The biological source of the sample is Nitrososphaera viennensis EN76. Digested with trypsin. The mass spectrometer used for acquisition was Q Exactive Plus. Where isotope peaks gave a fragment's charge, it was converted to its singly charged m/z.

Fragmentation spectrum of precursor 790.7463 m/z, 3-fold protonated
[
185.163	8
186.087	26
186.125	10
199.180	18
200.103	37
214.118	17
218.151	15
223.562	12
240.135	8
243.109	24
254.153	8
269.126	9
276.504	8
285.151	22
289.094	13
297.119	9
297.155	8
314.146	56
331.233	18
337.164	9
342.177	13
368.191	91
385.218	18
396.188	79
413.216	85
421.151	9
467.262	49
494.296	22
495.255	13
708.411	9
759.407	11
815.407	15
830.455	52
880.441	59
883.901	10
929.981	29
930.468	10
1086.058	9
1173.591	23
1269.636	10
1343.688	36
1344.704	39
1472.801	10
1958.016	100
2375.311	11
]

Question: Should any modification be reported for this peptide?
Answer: Yes, it is modified: carbamidomethylation on C8.

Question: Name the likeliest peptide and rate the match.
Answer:
1) AGANVVVC(cam)QKGIDDIAQHYLAK 99%

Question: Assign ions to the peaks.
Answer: 186.087 [int AN], 186.125 [int KG], 200.103 [b3], 214.118 [int NV], 218.151 [y2], 243.109 [int GAN], 289.094 [int C(cam)Q], 297.119 [b4-NH3], 314.146 [b4], 331.233 [y3], 337.164 [int AQH], 342.177 [int GANV], 385.218 [a5], 396.188 [b5-NH3], 413.216 [b5], 494.296 [y4], 495.255 [b6-NH3], 759.407 [y6], 830.455 [y7], 880.441 [y15 2+], 929.981 [y16 2+], 930.468 [b18-NH3 2+], 1086.058 [y19 2+], 1173.591 [y10], 1269.636 [y11-NH3], 1343.688 [y12], 1958.016 [y17]

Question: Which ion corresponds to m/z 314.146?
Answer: You are looking at b4 at m/z 314.146, which corresponds to the first 4 residues (AGAN), charge 1+.